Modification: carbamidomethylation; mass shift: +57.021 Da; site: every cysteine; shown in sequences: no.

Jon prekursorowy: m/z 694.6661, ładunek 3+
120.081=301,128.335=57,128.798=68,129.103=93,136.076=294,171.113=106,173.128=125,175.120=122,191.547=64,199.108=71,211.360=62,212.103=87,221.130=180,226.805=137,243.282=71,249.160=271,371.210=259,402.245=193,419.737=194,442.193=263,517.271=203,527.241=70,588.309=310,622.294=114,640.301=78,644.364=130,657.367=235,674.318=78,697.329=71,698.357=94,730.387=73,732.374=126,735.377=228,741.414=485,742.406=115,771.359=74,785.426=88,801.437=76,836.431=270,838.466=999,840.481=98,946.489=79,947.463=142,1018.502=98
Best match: LYPTQDPTMAQTFAN(+0.98)NLR [85%]
Mods: deamidation on N15
Elemental formula: C91H140N24O30S
Monoisotopic mass: 2080.9888 Da
Matched intensity: 38%
Backbone bonds with an ion: 6 of 17
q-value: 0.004
From protein: Peroxidase (OLEA9_A080479, A0A8S0PG50)
Protein positions: 239-256
Protein's organism: Olea europaea
Labelled peaks: immonium F 120.081, immonium Y 136.076, y1+ 175.120, a2+ 249.160, y3+ 402.245, PTQD internal 442.193, y4+ 517.271, y5+ 588.309, y12-NH3++ 674.318, y6+ 735.377, y7+ 836.431, y8-NH3+ 947.463, y9-NH3+ 1018.502

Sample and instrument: organism=Olea europaea subsp. europaea. Sample conditions: strain: cultivar Galega vulgar, embryogenic line; material: conditioned culture medium (secretome). enzyme=trypsin. The spectra were recorded on Orbitrap Exploris 240.